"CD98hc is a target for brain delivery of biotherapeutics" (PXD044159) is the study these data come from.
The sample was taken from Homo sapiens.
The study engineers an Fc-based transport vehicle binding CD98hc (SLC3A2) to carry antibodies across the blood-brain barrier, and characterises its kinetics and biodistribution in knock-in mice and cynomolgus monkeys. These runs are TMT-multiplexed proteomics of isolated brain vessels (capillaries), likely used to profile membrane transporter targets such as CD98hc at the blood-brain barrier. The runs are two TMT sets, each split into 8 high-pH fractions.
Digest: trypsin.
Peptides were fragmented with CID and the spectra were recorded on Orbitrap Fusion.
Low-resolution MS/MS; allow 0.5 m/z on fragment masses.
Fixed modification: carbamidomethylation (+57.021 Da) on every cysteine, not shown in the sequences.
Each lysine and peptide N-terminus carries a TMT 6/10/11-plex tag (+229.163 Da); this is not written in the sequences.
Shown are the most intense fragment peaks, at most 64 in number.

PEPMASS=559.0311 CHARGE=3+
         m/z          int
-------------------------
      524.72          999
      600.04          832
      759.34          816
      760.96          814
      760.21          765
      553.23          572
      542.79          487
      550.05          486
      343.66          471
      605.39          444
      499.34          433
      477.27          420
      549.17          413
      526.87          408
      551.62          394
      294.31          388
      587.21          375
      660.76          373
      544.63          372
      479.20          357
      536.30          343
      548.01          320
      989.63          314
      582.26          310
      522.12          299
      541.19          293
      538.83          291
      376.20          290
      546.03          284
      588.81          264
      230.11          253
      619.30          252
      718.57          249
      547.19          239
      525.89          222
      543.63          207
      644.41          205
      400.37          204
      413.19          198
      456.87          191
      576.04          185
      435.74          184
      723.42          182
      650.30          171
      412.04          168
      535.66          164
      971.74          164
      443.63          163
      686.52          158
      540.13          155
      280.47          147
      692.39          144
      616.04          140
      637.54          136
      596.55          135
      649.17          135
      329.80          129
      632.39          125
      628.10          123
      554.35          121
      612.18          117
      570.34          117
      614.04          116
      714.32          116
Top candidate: KVPSSLQTK - probable, 90%
Calculated mass: 1674.0648 Da | Precursor error: +4.0 ppm | Bond coverage: 7 of 8 | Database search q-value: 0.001 | Protein match: Bridge-like lipid transfer protein family member 1 (BLTP1, Q2LD37) | Residues: 3857-3865 | Taxon: Homo sapiens | Observed mass: 1674.071 Da
Peak labels: 600.04 b7(2+), 553.23 precursor-H2O(3+), 343.66 b2(2+), 605.39 y3, 477.27 y2, 294.31 b1(2+), 544.63 y8(2+), 479.20 b5(2+), 989.63 y7, 376.20 y1, 718.57 y4, 435.74 b4(2+), 650.30 b8(2+), 686.52 b2